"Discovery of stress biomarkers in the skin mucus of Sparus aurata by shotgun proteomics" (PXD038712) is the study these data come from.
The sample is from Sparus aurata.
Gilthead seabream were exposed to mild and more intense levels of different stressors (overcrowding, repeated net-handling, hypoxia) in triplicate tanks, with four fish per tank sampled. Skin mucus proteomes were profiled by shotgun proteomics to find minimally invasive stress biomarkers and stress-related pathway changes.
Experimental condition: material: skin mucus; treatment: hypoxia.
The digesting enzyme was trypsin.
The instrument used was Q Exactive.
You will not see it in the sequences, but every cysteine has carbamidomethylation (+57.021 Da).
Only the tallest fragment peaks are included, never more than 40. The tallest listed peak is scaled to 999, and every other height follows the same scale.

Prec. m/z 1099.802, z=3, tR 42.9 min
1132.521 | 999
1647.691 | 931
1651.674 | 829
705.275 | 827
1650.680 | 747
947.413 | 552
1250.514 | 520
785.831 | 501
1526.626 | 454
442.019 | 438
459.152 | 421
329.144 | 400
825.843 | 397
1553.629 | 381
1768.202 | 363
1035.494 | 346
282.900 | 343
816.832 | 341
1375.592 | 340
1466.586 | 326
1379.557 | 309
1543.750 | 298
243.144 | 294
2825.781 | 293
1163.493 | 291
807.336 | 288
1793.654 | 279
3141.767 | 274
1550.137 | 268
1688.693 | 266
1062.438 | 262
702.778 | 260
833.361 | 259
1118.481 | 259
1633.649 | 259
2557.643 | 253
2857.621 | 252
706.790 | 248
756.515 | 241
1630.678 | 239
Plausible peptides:
- AQEETADKGTTENTGNPSSESTDNKPDMDLD (90%)
Modifications: none
Explained intensity: 64%
Cleavages seen: 13 of 30
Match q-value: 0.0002
Organism: Sparus aurata
Precursor neutral mass: 3296.384 Da
Peak annotations: {"b(11)": 1132.521, "b(16)": 1647.691, "y(15) iso1": 1651.674, "y(6)": 705.275, "y(15)": 1650.680, "y(8)": 947.413, "y(11)": 1250.514, "internal PDMD": 459.152, "b(3)": 329.144, "y(15)++": 825.843, "y(14)": 1553.629, "y(15)-H2O++": 816.832, "b(13)": 1375.592, "y(13)": 1466.586, "y(12)": 1379.557, "internal NK": 243.144, "y(10)": 1163.493, "y(9)": 1062.438, "y(7)": 833.361, "b(22)++": 1118.481, "y(15)-NH3": 1633.649, "b(16)-NH3": 1630.678}